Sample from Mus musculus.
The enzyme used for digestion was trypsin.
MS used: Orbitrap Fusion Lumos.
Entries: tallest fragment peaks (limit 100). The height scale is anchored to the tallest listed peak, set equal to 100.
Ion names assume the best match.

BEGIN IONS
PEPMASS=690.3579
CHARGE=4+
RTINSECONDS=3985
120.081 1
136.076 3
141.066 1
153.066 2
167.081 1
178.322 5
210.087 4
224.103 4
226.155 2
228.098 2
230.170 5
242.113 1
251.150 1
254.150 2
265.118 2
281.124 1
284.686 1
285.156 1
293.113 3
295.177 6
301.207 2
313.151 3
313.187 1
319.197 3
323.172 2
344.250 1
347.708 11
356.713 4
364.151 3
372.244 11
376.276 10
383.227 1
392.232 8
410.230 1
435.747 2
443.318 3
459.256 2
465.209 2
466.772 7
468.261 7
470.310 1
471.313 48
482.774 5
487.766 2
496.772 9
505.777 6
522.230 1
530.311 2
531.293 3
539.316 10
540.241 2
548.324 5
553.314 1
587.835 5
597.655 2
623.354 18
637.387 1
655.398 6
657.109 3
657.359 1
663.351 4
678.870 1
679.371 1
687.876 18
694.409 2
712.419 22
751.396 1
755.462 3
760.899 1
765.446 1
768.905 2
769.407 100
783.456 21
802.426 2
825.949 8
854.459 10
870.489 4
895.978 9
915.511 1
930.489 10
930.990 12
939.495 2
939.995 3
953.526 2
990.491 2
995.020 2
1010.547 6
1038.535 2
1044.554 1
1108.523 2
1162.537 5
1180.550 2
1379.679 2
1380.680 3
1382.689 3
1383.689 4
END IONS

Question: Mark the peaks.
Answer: 376.276: y1 +K(tmt), 548.324: y3 +GD, 663.351: y4 +D, 410.230: y5^2 +R, 466.772: y6^2 +L, 531.293: y7^2 +E, 587.835: y8^2 +L, 623.354: y9^2 +A, 687.876: y10^2 +E, 769.407: y11^2 +Y, 825.949: y12^2 +I, 854.459: y13^2 +G, 301.207: b1 +(tmt)-A, 372.244: b2 +A, 471.313: b3 +V, 655.398: b5 +PS, 712.419: b6 +G, 783.456: b7 +A, 870.489: b8 +S, 1108.523: b10 +T(ph)G, 530.311: y3-H2O, 323.172: y4-H2O^2, 802.426: y5-NH3, 915.511: y6-NH3, 1044.554: y7-NH3, 678.870: y10-H2O^2, 760.899: y11-NH3^2, 895.978: y14-H3PO4^2, 939.495: y15-H3PO4^2, 637.387: b5-H2O, 694.409: b6-H2O, 765.446: b7-H2O, 953.526: b9-H3PO4, 1010.547: b10-H3PO4, 344.250: a2, 443.318: a3, 755.462: a7, 224.103: PSG-H2O internal, 242.113: PSG internal, 265.118: YE-CO internal, 293.113: YE internal, 313.151: PSGA internal, 364.151: YEA internal, 136.076: immonium Y, 230.170: tag ion, 679.371: y10-H2O^2 M+1, 939.995: y15-H3PO4^2 M+1

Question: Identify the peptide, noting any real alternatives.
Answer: (tmt)-AAVPSGAST(ph)GIYEALELRDGDK(tmt) (99%)

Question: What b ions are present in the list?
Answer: b1, b2, b3, b5, b6, b7, b8 and b10.

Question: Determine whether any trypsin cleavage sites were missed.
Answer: Yes; the enzyme missed 1, after R18.